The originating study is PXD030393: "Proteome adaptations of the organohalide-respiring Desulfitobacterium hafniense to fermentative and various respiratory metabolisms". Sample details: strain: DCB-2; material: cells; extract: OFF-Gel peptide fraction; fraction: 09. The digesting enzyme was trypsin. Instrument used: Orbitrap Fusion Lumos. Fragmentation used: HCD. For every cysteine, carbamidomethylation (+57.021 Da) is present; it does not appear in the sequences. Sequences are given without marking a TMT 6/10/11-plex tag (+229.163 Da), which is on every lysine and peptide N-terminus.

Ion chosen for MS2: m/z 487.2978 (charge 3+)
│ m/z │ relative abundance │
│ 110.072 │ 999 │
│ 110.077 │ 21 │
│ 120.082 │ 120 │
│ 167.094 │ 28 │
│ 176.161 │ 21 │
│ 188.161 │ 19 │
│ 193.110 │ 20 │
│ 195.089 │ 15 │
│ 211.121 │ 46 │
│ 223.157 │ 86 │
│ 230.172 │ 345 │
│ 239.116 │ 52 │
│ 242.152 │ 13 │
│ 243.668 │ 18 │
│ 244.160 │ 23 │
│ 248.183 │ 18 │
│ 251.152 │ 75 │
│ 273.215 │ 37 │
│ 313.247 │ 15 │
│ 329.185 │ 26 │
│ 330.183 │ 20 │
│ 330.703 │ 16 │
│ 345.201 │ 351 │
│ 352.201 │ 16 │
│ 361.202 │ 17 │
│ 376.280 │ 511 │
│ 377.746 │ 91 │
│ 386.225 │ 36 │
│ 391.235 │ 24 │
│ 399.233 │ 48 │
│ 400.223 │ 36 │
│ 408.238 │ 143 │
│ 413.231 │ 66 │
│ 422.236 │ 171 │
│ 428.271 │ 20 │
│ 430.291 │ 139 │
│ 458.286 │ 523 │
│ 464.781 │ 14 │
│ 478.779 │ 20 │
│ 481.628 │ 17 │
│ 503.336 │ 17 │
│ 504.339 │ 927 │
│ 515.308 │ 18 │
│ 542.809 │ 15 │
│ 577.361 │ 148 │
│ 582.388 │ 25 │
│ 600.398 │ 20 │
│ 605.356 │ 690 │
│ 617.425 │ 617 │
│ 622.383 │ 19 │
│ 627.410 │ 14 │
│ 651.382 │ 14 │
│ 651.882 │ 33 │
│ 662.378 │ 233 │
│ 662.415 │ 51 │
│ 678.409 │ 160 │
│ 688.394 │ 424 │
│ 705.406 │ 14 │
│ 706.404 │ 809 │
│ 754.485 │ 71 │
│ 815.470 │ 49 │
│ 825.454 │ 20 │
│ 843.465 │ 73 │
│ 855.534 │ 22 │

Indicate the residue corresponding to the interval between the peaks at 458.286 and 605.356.
The gap equals 147.070 and corresponds to phenylalanine (F), which has a residue mass of 147.068.

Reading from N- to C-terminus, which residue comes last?
Lysine (K).

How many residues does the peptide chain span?
Residues: 8.

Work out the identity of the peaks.
y1 +K 376.280
y2 +Q 504.339
y3 +L 617.425
y4 +H 754.485
y4^2 377.746
y5 +T 855.534
y5^2 428.271
b1 +D 345.201
b2 +L 458.286
b3 +F 605.356
b4 +T 706.404
b5 +H 843.465
b5^2 422.236
b6^2 +L 478.779
b7^2 +Q 542.809
y2-NH3^2 244.160
y3-NH3 600.398
b4-H2O 688.394
b5-H2O 825.454
b5-H2O^2 413.231
a2 430.291
a3 577.361
a4 678.409
a5 815.470
parent-NH3^3 481.628
int TH-CO 211.121
int HL-CO 223.157
int TH 239.116
int LQ 242.152
int HL 251.152
int THL 352.201
imm(H) 110.072
imm(F) 120.082
tag ion 230.172

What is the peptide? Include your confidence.
DLFTHLQK - 0.99

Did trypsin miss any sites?
No missed sites.

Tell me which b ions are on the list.
b1, b2, b3, b4, b5, b6 and b7.